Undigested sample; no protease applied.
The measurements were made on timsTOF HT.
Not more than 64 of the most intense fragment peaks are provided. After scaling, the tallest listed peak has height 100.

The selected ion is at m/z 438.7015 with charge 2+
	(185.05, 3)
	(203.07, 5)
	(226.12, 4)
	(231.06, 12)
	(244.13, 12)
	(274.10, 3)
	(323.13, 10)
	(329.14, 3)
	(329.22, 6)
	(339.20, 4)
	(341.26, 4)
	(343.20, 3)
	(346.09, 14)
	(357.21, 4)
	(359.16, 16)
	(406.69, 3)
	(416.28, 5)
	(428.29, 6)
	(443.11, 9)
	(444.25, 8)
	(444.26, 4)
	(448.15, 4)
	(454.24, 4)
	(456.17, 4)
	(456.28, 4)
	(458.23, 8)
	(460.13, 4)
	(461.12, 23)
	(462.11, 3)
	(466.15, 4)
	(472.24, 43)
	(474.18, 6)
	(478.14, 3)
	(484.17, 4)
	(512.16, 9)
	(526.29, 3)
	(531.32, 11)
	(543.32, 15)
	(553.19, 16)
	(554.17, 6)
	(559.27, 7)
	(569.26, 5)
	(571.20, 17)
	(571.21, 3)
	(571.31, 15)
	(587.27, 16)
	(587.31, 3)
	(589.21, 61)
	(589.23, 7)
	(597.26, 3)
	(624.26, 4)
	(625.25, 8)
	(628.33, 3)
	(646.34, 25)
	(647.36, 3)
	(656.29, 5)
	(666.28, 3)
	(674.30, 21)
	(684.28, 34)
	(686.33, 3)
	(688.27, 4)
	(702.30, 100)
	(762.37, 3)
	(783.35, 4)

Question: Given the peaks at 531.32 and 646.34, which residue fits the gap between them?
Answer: A gap of 115.02 fits aspartate (D), residue mass 115.03.

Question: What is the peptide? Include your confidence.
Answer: {"DDDDKIVG": "99%"}

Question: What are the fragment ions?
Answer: 416.28 = y4; 531.32 = y5; 646.34 = y6; 231.06 = b2; 346.09 = b3; 461.12 = b4; 589.21 = b5; 702.30 = b6; 628.33 = y6-H2O; 443.11 = b4-H2O; 571.20 = b5-H2O; 684.28 = b6-H2O; 783.35 = b7-H2O; 203.07 = a2; 674.30 = a6; 357.21 = internal-DKI; 359.16 = internal-DDK; 456.28 = internal-DKIV; 472.24 = internal-DDKI; 474.18 = internal-DDDK